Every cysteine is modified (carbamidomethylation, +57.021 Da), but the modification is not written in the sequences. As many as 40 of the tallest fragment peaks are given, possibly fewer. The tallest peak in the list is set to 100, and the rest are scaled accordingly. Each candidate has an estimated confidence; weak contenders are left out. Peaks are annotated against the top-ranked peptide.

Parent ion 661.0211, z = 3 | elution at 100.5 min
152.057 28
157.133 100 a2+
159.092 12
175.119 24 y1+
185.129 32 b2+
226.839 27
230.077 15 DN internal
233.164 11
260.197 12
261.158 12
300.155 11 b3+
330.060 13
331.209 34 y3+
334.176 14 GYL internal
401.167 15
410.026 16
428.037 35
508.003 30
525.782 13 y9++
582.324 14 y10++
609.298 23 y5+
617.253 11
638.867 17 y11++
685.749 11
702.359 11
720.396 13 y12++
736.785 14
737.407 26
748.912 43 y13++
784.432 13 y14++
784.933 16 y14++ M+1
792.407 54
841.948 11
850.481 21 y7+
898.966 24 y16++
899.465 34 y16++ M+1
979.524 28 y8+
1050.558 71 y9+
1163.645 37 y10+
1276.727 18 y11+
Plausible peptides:
1. ALDNAGYLIAEIKYDGVR, very high
Formula: C89H141N23O28 | Monoisotopic mass: 1980.0316 Da | Neutral mass: 1980.041 Da | Order not shown by the fragments: A1-L2, I12-K13, Y14-D15, G16-V17

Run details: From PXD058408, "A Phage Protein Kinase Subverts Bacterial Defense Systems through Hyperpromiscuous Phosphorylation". organism=Escherichia coli. Experimental condition: material: cells. Enzyme used for proteolysis: trypsin. Fragmentation by HCD.